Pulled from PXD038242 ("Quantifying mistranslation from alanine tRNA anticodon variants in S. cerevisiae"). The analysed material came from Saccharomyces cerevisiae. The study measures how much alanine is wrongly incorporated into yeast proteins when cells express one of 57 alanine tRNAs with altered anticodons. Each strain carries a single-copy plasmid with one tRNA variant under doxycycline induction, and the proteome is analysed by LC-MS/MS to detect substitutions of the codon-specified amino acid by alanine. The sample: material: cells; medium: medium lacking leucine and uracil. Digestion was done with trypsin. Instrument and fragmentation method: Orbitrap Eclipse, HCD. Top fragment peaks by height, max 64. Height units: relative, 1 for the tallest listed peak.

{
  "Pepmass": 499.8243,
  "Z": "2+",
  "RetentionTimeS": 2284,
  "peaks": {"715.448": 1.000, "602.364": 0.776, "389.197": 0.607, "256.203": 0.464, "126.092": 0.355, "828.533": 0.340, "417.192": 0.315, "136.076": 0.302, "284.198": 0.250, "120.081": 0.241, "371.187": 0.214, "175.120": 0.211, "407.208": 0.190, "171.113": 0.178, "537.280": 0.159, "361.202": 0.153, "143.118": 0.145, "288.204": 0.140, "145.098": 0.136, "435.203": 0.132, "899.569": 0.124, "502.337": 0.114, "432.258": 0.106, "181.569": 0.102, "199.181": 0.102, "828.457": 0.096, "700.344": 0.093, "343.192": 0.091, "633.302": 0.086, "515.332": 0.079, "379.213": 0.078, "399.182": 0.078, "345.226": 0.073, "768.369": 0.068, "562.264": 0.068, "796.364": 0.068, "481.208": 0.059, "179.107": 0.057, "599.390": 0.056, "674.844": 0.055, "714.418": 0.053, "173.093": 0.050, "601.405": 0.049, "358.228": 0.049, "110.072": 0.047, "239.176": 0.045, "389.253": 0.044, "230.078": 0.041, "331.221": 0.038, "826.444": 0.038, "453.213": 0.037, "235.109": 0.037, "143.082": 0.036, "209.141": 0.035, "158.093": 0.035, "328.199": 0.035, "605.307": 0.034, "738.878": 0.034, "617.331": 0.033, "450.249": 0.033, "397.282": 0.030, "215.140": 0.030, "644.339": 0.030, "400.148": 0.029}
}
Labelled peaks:
y(1) +R 175.120
y(2) +K[+42.0106] 345.226
y(3) +K[+42.0106] 515.332
y(4) +S 602.364
y(5) +I 715.448
y(5)²⁺ 358.228
y(6) +L 828.533
y(7) +A 899.569
b(2) +VA 171.113
b(3) +L 284.198
b(4) +I 397.282
y(1)-NH3 158.093
y(2)-NH3 328.199
a(2) 143.118
a(3) 256.203
imm(K(ac)-NH3) 126.092
Plausible peptides:
#1 VALISK[+42.0106]K[+42.0106]R (prob. 90%)
Formula: C45H83N13O12; Precursor mass error: +5.6 ppm; Bond coverage: 7 of 7; Neutral mass: 997.634 Da